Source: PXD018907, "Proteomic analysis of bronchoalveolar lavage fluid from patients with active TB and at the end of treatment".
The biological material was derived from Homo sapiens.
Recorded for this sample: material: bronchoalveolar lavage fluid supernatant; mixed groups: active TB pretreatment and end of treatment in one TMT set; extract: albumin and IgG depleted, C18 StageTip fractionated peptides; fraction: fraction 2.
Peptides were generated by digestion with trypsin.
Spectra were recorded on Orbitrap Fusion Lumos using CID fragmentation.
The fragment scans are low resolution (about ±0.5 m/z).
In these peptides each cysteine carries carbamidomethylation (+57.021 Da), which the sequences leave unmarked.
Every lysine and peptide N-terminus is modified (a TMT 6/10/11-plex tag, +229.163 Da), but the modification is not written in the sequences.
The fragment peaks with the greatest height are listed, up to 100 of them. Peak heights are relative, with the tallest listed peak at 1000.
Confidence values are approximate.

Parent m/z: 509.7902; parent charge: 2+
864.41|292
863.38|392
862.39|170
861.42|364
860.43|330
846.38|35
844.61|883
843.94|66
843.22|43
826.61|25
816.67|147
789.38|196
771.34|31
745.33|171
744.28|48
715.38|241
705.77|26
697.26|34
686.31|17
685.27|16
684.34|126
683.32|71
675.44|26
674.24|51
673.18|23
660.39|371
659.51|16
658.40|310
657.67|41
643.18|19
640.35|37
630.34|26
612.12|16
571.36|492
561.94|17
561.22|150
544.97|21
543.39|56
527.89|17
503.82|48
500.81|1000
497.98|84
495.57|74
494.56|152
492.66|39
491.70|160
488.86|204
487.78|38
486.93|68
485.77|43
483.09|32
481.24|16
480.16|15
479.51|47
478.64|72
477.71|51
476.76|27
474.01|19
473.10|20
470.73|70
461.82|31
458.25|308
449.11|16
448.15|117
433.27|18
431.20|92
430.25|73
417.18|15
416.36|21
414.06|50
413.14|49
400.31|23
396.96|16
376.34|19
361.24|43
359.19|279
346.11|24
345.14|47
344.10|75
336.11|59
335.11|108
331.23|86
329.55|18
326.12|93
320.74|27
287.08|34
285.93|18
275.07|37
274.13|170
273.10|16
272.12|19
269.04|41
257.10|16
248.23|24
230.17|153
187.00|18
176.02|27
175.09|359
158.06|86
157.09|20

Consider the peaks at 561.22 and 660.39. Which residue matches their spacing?
Observed difference: 99.17. Matching residue: valine (V). Residue mass: 99.07.

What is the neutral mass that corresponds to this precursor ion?
1017.566 Da, the result of (m/z minus 1.00728) times 2.

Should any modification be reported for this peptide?
Nope.

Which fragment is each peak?
157.09	y1-H2O
158.06	y1-NH3
175.09	y1
287.08	y2-NH3
331.23	a1
344.10	y3-NH3
359.19	b1
361.24	y3
431.20	y4-NH3
448.15	y4
449.11	y4 M+1
458.25	b2
500.81	p-H2O 2+
543.39	a3
561.22	y5
571.36	b3
630.34	a4
640.35	b4-H2O
658.40	b4
659.51	b4 M+1
660.39	y6
715.38	b5

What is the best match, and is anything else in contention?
{"EVISGER": "very high, 99%"}